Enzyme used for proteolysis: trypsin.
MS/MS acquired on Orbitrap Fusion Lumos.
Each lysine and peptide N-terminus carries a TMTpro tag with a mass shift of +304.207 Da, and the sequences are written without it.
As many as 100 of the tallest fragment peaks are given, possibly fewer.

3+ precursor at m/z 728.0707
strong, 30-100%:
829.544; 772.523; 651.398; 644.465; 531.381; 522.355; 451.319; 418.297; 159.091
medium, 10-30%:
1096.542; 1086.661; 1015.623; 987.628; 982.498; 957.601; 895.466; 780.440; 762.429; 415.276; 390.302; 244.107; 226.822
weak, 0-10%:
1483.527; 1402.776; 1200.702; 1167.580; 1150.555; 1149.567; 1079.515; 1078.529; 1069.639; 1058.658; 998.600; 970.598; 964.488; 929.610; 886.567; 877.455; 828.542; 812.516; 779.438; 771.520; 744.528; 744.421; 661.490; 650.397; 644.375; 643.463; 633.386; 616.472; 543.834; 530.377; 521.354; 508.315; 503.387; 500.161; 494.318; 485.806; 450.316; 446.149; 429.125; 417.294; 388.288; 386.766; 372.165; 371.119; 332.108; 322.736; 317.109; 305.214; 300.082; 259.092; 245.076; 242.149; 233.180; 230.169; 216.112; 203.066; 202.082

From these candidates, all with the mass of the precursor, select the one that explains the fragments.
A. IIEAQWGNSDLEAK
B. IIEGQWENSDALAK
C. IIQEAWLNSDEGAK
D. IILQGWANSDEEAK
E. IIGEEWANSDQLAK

IILQGWANSDEEAK, option D.

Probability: 0.99
Fragment ions: immonium W (159.091) | NS internal (202.082) | SD internal (203.066) | GW-28 internal (216.112) | LQ internal (242.149) | GW internal (244.107) | DE internal (245.076) | EE internal (259.092) | tag ion (305.214) | NSD internal (317.109) | SDE internal (332.108) | QGW internal (372.165) | a1 (390.302) | b1 (418.297) | NSDE internal (446.149) | y1 (451.319) | a2 (503.387) | y2 (522.355) | b2 (531.381) | a3 (616.472) | y3-18 (633.386) | b3 (644.465) | y3 (651.398) | a4 (744.528) | y4-18 (762.429) | b4 (772.523) | y4 (780.440) | b5-17 (812.516) | b5 (829.544) | y5-18 (877.455) | y5 (895.466) | y6-18 (964.488) | y6 (982.498) | a6 (987.628) | b6-17 (998.600) | b6 (1015.623) | a7 (1058.658) | b7-17 (1069.639) | y7-18 (1078.529) | y7-17 (1079.515) | b7 (1086.661) | y7 (1096.542) | y8-18 (1149.567) | y8-17 (1150.555) | y8 (1167.580) | b8 (1200.702)